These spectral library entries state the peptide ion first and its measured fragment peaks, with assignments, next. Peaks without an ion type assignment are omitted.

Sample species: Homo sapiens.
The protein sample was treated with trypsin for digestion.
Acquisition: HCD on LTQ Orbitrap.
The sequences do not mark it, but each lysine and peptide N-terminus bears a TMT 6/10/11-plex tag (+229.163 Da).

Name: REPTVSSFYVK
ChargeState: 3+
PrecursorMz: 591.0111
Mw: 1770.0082
Product m/z;intensity %;Annotation
120.081;75;immonium F
136.076;69;immonium Y
193.640;6;b1++
230.170;100;tag ion
258.161;7;b2++
348.206;7;b4-H2O++
357.211;13;b4++
376.276;94;y1
386.272;7;b1
441.257;7;b6-H2O++
450.261;13;b6++
475.345;61;y2
484.772;14;b7-H2O++
493.778;17;b7++
498.288;21;b2-NH3
567.312;12;b8++
638.408;46;y3
648.843;7;b9++
696.390;14;b4-NH3
713.415;7;b4
785.479;14;y4
795.456;7;b5-NH3
872.510;10;y5
958.548;11;a7
959.535;13;y6
968.537;7;b7-H2O
986.550;11;b7
1105.621;18;a8
1133.616;6;b8
$$$$
Estimated confidence: almost certain

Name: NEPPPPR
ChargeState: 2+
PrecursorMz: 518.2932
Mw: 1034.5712
Product m/z;intensity %;Annotation
112.087;9;immonium R-NH3
158.092;8;y1-NH3
175.119;39;y1
195.113;7;int(PP)
230.170;37;tag ion
255.146;8;y2-NH3
272.172;5;y2
316.218;10;a1
344.213;28;b1
352.198;20;y3-NH3
369.225;11;y3
445.261;24;a2
449.251;14;y4-NH3
456.230;2;b2-NH3
466.277;15;y4
473.256;100;b2
509.782;2;prec-NH3++
546.304;11;y5-NH3
563.330;75;y5
570.309;55;b3
639.365;2;a4
667.361;2;b4
674.362;2;y6-H2O
692.374;3;y6
$$$$
Estimated confidence: almost certain

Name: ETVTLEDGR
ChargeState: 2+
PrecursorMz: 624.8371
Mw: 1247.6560
Product m/z;intensity %;Annotation
112.087;10;immonium R-NH3
158.093;16;y1-NH3
173.129;2;int(TV-CO)
175.119;16;y1
187.144;3;int(TL-CO)
201.123;3;int(TV)
215.114;11;y2-NH3
215.140;4;int(TL)
230.170;37;tag ion
232.141;100;y2
330.141;4;y3-NH3
331.218;14;a1
347.168;10;y3
359.213;16;b1
432.265;6;a2
460.261;18;b2
476.209;2;y4
531.334;7;a3
541.319;2;b3-H2O
559.329;15;b3
615.831;2;prec-H2O++
632.384;2;a4
642.365;8;b4-H2O
660.377;25;b4
690.341;4;y6
745.466;3;a5
755.453;2;b5-H2O
773.462;8;b5
789.410;3;y7
890.458;10;y8
902.504;6;b6
1017.530;10;b7
$$$$
Estimated confidence: almost certain

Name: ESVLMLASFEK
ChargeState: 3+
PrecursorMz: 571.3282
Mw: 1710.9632
Product m/z;intensity %;Annotation
120.081;40;immonium F
157.134;3;int(LA-CO)
159.076;1;int(AS)
185.129;3;int(LA)
207.113;18;int(SF-CO)
217.137;3;int(LM-CO)
230.171;23;tag ion
235.108;3;int(SF)
245.133;2;int(LM)
249.124;2;int(FE-CO)
277.119;2;int(FE)
331.219;2;a1
359.213;6;b1
359.248;1;y1-NH3
376.276;36;y1
418.251;4;a2
428.233;1;b2-H2O
446.245;17;b2
487.307;7;y2-H2O
505.319;44;y2
517.320;12;a3
527.303;5;b3-H2O
545.313;51;b3
630.401;6;a4
652.387;17;y3
658.398;100;b4
721.408;3;y4-H2O
739.419;23;y4
761.448;6;a5
789.438;62;b5
792.448;3;y5-H2O
810.456;12;y5
902.524;4;b6
973.560;2;b7
1042.581;3;b8-H2O
$$$$
Estimated confidence: almost certain

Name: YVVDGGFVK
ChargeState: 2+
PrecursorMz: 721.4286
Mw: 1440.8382
Product m/z;intensity %;Annotation
120.081;10;immonium F
136.076;5;immonium Y
230.171;100;tag ion
365.239;16;a1
376.276;42;y1
393.234;36;b1
464.309;9;a2
475.345;18;y2
492.303;26;b2
563.377;2;a3
591.371;8;b3
622.413;3;y3
679.436;4;y4
688.382;2;b4-H2O
706.398;22;b4
736.457;25;y5
763.419;4;b5
820.442;10;b6
851.484;10;y6
939.517;7;a7
950.552;10;y7
967.509;8;b7
1049.621;7;y8
1066.578;4;b8
$$$$
Estimated confidence: almost certain